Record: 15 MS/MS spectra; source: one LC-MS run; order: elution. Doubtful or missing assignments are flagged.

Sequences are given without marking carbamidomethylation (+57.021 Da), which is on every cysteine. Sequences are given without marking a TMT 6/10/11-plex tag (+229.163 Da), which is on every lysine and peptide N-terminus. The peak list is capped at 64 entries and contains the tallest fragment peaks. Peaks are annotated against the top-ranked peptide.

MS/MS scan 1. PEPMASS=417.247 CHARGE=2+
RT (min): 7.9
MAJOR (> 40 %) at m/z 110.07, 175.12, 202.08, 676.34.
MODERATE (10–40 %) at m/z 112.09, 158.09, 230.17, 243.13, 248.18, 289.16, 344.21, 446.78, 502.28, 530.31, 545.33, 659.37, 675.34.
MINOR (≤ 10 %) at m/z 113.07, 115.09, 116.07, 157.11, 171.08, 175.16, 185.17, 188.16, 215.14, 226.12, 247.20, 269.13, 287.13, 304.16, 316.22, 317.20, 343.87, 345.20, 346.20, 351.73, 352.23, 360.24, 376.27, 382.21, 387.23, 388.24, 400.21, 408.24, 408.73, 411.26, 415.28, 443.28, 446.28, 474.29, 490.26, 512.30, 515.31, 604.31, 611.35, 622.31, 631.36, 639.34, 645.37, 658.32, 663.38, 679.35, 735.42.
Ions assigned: nothing assigned
Peptide candidates: unidentified

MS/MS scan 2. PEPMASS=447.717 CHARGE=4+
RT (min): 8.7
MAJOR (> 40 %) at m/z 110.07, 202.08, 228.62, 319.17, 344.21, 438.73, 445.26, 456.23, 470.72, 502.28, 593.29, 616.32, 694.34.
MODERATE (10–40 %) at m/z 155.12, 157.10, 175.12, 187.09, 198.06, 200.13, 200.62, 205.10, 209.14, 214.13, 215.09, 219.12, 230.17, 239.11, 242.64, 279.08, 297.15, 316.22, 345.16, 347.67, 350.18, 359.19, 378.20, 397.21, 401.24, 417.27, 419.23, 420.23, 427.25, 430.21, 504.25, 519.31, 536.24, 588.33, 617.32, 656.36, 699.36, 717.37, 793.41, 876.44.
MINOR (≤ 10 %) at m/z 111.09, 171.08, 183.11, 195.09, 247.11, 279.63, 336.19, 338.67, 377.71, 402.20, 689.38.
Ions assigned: 175.12 [y1 +R], 319.17 [y3 +GS], 456.23 [y4 +H], 228.62 [y4(2+)], 593.29 [y5 +H], 297.15 [y5(2+)], 694.34 [y6 +T], 347.67 [y6(2+)], 793.41 [y7 +V], 397.21 [y7(2+)], 470.72 [y8(2+) +M[Oxidation]], 536.24 [y9(2+) +M], 344.21 [b1 +N], 445.26 [b2 +T], 502.28 [b3 +G], 616.32 [b4 +N], 717.37 [b5 +T], 338.67 [y6-H2O(2+)], 876.44 [y8-CH4SO], 438.73 [y8-CH4SO(2+)], 504.25 [y9-CH4SO(2+)], 427.25 [b2-H2O], 699.36 [b5-H2O], 316.22 [a1], 417.27 [a2], 588.33 [a4], 689.38 [a5], 195.09 [internal HG], 219.12 [internal M[Oxidation]V-CO], 239.11 [internal TH], 247.11 [internal M[Oxidation]V], 279.08 [internal MM[Oxidation]], 110.07 [immonium H], 230.17 [cleaved tag]
Peptide candidates:
#1 NTGNTMM[Oxidation]VTHHGSR: fairly high

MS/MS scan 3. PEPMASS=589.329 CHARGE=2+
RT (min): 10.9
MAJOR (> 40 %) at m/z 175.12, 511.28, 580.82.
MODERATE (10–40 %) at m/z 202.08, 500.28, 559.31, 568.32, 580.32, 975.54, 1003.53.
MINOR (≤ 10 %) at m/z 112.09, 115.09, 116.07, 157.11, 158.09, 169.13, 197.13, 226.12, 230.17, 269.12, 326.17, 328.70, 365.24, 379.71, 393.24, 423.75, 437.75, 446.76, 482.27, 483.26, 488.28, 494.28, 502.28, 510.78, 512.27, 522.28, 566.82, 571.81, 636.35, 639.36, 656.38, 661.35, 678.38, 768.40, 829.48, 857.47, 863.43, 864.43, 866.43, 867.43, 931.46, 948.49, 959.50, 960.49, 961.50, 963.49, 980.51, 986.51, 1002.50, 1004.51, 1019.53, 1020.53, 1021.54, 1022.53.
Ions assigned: 175.12 [y1 +R], 500.28 [y4 +PVE], 656.38 [y5 +R], 328.70 [y5(2+)], 393.24 [b1 +Y], 522.28 [b2 +E], 678.38 [b3 +R], 437.75 [b5(2+) +PV], 1003.53 [b6 +E], 502.28 [b6(2+)], 157.11 [y1-H2O], 158.09 [y1-NH3], 482.27 [y4-H2O], 483.26 [y4-NH3], 639.36 [y5-NH3], 768.40 [y6-NH3], 661.35 [b3-NH3], 379.71 [b4-NH3(2+)], 857.47 [b5-NH3], 986.51 [b6-NH3], 365.24 [a1], 494.28 [a2], 975.54 [a6], 580.32 [precursor-H2O(2+)], 580.82 [precursor-NH3(2+)], 169.13 [internal PV-CO], 197.13 [internal PV], 326.17 [internal PVE], 112.09 [immonium R-NH3], 230.17 [cleaved tag]
Peptide candidates:
#1 YERPVER: low

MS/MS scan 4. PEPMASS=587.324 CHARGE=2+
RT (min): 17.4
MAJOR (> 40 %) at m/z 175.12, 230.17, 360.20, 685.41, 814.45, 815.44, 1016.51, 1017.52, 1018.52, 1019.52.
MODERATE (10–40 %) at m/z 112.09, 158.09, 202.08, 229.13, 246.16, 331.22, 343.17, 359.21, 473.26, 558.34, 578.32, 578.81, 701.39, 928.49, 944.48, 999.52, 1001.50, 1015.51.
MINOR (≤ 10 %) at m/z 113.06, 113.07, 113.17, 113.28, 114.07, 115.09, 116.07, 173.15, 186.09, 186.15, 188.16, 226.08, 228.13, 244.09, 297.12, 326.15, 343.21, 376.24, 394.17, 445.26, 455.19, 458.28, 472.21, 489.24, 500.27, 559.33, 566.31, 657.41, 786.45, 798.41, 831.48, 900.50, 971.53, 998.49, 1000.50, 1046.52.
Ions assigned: 175.12 [y1 +R], 246.16 [y2 +A], 360.20 [y3 +N], 489.24 [y4 +E], 701.39 [y6 +LV], 815.44 [y7 +N], 359.21 [b1 +E], 473.26 [b2 +N], 685.41 [b4 +LV], 814.45 [b5 +E], 928.49 [b6 +N], 999.52 [b7 +A], 158.09 [y1-NH3], 229.13 [y2-NH3], 343.17 [y3-NH3], 472.21 [y4-NH3], 798.41 [y7-NH3], 331.22 [a1], 445.26 [a2], 558.34 [a3], 657.41 [a4], 786.45 [a5], 900.50 [a6], 971.53 [a7], 578.32 [precursor-H2O(2+)], 578.81 [precursor-NH3(2+)], 186.09 [internal NA], 226.08 [internal EN-H2O], 228.13 [internal NL], 244.09 [internal EN], 112.09 [immonium R-NH3], 230.17 [cleaved tag]
Peptide candidates:
#1 ENLVENAR: fairly high

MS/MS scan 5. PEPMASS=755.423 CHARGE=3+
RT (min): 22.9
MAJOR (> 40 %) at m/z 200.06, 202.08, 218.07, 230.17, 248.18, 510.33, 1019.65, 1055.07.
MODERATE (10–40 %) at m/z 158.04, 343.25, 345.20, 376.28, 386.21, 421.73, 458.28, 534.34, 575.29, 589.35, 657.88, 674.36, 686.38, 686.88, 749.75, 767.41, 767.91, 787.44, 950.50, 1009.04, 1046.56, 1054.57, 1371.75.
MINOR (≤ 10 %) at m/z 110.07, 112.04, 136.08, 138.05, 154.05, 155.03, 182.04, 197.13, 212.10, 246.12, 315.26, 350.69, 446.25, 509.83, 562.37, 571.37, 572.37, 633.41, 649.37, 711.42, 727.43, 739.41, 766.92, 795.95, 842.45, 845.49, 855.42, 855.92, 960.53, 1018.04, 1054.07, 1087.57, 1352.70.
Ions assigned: 376.28 [y1 +K], 562.37 [y3 +SV], 1352.70 [y10], 960.53 [y15(2+)], 345.20 [b1 +D], 458.28 [b2 +I], 571.37 [b3 +L], 749.75 [precursor-NH3(3+)], 230.17 [cleaved tag]
Peptide candidates:
#1 DILDIIVFGDDAWSVK: very low

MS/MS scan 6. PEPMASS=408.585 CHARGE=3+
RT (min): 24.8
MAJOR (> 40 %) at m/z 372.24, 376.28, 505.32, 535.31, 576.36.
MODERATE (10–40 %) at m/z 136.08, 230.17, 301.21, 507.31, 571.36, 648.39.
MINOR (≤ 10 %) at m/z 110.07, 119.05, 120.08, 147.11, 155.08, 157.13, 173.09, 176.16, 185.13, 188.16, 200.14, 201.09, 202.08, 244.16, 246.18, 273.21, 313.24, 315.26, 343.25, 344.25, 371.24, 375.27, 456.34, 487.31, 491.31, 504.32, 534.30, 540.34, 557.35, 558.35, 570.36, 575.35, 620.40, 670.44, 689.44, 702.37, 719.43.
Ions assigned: 376.28 [y1 +K], 505.32 [y2 +E], 576.36 [y3 +A], 689.44 [y4 +L], 301.21 [b1 +A], 372.24 [b2 +A], 535.31 [b3 +Y], 648.39 [b4 +L], 719.43 [b5 +A], 487.31 [y2-H2O], 244.16 [y2-H2O(2+)], 558.35 [y3-H2O], 273.21 [a1], 344.25 [a2], 507.31 [a3], 620.40 [a4], 157.13 [internal LA-CO], 173.09 [internal AE-CO], 185.13 [internal LA], 201.09 [internal AE], 136.08 [immonium Y], 230.17 [cleaved tag]
Peptide candidates:
#1 AAYLAEK: fairly high

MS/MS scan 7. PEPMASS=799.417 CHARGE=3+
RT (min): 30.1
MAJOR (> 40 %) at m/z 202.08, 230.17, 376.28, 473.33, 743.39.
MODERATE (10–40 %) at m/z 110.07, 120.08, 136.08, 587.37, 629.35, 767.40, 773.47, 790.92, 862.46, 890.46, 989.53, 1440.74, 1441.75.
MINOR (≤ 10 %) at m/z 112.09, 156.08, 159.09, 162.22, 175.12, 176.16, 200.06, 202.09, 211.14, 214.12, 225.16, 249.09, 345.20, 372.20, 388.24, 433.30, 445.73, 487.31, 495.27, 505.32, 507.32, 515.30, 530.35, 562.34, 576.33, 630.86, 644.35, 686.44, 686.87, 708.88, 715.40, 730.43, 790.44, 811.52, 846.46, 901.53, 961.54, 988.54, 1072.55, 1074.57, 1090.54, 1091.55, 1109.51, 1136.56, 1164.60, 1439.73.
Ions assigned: nothing assigned
Peptide candidates: unassigned

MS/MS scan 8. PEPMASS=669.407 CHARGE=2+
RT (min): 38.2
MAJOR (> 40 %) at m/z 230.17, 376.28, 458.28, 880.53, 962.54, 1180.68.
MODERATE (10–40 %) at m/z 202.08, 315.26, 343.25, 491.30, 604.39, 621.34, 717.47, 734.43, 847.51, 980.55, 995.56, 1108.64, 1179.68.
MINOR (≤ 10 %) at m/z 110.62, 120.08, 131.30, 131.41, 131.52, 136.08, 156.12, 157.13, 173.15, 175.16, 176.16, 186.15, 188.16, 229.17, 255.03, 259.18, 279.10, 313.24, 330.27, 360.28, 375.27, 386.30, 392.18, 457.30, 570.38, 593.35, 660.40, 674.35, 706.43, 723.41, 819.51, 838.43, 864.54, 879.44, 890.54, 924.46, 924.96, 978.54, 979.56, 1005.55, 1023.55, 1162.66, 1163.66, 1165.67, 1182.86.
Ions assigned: 376.28 [y1 +K], 491.30 [y2 +D], 604.39 [y3 +L], 717.47 [y4 +L], 880.53 [y5 +Y], 995.56 [y6 +D], 343.25 [b1 +I], 458.28 [b2 +D], 621.34 [b3 +Y], 734.43 [b4 +L], 847.51 [b5 +L], 962.54 [b6 +D], 978.54 [y6-NH3], 315.26 [a1], 593.35 [a3], 706.43 [a4], 819.51 [a5], 660.40 [precursor-H2O(2+)], 279.10 [internal DY], 392.18 [internal DYL], 136.08 [immonium Y], 230.17 [cleaved tag]
Peptide candidates:
#1 IDYLLDK: fairly high

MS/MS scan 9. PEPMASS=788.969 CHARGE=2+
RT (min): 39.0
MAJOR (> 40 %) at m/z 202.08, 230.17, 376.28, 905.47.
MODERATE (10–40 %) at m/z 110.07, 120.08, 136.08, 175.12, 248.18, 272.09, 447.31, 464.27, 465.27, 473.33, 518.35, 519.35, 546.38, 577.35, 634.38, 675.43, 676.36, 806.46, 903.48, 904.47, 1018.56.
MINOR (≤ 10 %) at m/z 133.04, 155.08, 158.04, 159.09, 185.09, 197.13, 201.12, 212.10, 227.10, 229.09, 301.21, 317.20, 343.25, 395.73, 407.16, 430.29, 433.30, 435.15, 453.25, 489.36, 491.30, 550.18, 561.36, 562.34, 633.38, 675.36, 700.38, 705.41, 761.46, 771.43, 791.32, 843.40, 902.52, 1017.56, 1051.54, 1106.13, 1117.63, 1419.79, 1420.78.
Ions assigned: nothing assigned
Peptide candidates: no peptide assigned

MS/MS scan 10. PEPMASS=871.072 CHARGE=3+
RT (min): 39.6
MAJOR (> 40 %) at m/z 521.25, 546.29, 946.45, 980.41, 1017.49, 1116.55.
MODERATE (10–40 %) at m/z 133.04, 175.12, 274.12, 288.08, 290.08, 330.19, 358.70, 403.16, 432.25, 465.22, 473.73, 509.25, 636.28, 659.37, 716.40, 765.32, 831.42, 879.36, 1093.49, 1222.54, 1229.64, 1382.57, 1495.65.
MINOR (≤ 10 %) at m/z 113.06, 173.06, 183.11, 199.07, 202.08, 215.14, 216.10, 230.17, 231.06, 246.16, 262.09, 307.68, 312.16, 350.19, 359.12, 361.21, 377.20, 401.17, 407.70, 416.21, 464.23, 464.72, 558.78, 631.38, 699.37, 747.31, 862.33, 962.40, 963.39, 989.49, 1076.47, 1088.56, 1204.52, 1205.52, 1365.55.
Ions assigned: 175.12 [y1 +R], 246.16 [y2 +A], 377.20 [y3 +M], 464.23 [y4 +S], 521.25 [y5 +G], 636.28 [y6 +D], 765.32 [y7 +E], 879.36 [y8 +N], 980.41 [y9 +T], 1093.49 [y10 +L], 1222.54 [y11 +E], 1382.57 [y12 +C], 1495.65 [y13 +L], 361.21 [b1 +M], 432.25 [b2 +A], 546.29 [b3 +N], 659.37 [b4 +L], 716.40 [b5 +G], 831.42 [b6 +D], 946.45 [b7 +D], 1017.49 [b8 +A], 1116.55 [b9 +V], 1229.64 [b10 +L], 747.31 [y7-H2O], 862.33 [y8-NH3], 962.40 [y9-H2O], 963.39 [y9-NH3], 1076.47 [y10-NH3], 1204.52 [y11-H2O], 1205.52 [y11-NH3], 1365.55 [y12-NH3], 699.37 [b5-NH3], 631.38 [a4], 989.49 [a8], 1088.56 [a9], 173.06 [internal GD], 215.14 [internal LT], 216.10 [internal TN], 231.06 [internal DD], 262.09 [internal CE-CO], 274.12 [internal LC], 288.08 [internal GDD], 290.08 [internal CE], 359.12 [internal NED], 401.17 [internal LGDD], 403.16 [internal LCE], 133.04 [immonium C(cam)], 230.17 [cleaved tag]
Peptide candidates:
#1 MANLGDDAVLCELTNEDGSMAR: high

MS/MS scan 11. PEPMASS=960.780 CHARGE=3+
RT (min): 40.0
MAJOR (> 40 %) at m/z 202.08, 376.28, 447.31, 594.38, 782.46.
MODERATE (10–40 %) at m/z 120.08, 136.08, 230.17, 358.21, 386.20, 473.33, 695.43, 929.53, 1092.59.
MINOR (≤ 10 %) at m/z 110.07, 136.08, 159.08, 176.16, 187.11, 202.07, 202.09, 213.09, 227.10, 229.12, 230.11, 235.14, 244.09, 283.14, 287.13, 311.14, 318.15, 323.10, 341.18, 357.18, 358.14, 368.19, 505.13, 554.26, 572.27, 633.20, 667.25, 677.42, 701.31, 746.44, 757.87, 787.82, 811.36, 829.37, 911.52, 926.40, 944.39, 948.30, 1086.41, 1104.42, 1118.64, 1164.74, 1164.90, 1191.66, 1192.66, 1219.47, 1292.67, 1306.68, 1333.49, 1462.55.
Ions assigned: nothing assigned
Peptide candidates: no peptide assigned

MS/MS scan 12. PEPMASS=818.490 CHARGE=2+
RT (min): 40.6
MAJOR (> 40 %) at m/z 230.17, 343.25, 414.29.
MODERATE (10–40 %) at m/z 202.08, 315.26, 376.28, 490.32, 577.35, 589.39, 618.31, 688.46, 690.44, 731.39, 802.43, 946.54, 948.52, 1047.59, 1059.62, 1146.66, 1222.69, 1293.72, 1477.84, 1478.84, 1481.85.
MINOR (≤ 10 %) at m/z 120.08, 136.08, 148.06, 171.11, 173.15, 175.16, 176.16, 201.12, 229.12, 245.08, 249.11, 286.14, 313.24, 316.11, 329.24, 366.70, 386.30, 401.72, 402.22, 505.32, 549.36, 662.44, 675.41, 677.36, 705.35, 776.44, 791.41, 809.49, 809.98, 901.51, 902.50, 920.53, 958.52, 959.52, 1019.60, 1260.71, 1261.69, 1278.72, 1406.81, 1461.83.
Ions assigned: 376.28 [y1 +K], 490.32 [y2 +N], 589.39 [y3 +V], 946.54 [y6 +EDL], 1059.62 [y7 +L], 1222.69 [y8 +Y], 1293.72 [y9 +A], 343.25 [b1 +I], 414.29 [b2 +A], 577.35 [b3 +Y], 690.44 [b4 +L], 1047.59 [b7 +EDL], 1146.66 [b8 +V], 1260.71 [b9 +N], 315.26 [a1], 386.30 [a2], 549.36 [a3], 662.44 [a4], 1019.60 [a7], 809.49 [precursor-H2O(2+)], 809.98 [precursor-NH3(2+)], 201.12 [internal DL-CO], 229.12 [internal DL], 245.08 [internal ED], 136.08 [immonium Y], 230.17 [cleaved tag]
Peptide candidates:
#1 IAYLEDLVNK: low
#2 AIYLEDLVNK: very low
The order of two neighbouring residues is in doubt.

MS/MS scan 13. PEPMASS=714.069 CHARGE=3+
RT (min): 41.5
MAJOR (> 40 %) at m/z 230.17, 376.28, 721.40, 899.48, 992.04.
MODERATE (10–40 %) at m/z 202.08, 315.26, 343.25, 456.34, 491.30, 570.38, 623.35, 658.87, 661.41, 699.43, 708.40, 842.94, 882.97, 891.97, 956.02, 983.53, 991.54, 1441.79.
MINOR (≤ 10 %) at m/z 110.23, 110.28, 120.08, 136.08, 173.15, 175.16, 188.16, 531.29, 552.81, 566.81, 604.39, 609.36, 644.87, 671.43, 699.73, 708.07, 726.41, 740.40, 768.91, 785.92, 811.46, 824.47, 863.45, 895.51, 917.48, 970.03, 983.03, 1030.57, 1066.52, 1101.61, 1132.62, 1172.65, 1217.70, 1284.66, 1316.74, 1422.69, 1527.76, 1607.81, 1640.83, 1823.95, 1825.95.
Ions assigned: nothing assigned
Peptide candidates: no reliable match

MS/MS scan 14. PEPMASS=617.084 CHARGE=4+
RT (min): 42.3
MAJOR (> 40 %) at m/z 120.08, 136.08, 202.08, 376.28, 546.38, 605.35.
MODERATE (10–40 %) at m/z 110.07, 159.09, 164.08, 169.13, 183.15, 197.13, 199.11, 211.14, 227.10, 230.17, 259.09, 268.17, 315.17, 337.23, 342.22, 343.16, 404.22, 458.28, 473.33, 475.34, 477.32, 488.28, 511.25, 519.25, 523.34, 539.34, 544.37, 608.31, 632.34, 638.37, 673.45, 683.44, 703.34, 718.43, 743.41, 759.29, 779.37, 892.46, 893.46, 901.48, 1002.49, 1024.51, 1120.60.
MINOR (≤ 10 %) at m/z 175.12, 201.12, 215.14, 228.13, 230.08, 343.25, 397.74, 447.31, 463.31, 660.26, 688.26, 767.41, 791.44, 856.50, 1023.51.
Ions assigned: nothing assigned
Peptide candidates: unknown

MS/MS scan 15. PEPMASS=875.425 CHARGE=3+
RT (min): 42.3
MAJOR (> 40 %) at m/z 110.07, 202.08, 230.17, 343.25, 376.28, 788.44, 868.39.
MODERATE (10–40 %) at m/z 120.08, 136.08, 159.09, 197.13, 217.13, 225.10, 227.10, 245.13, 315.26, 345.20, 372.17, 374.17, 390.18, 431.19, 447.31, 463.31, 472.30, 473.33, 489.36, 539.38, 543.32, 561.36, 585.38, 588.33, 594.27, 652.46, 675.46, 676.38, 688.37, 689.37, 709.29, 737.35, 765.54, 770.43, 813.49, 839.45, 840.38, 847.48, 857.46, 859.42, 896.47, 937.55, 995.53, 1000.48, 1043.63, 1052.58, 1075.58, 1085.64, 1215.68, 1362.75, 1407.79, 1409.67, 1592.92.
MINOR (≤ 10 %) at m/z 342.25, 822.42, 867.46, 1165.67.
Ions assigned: 376.28 [y1 +K], 447.31 [y2 +A], 561.36 [y3 +N], 676.38 [y4 +D], 839.45 [y5 +Y], 896.47 [y6 +G], 995.53 [y7 +V], 737.35 [b5], 868.39 [b6 +M], 822.42 [y5-NH3], 374.17 [internal PFE], 431.19 [internal PFEG], 120.08 [immonium F], 136.08 [immonium Y], 230.17 [cleaved tag]
Peptide candidates:
#1 GDFMGMPFEGMSIVGYDNAK: fairly high

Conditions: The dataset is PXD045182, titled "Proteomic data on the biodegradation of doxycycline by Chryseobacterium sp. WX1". Organism of origin: Chryseobacterium sp. P567. Sample details: strain: WX1; material: cells; time: 24 h; medium: doxycycline degradation medium. Proteolysis was carried out with trypsin. How were the spectra acquired? On Orbitrap Exploris 480, using HCD.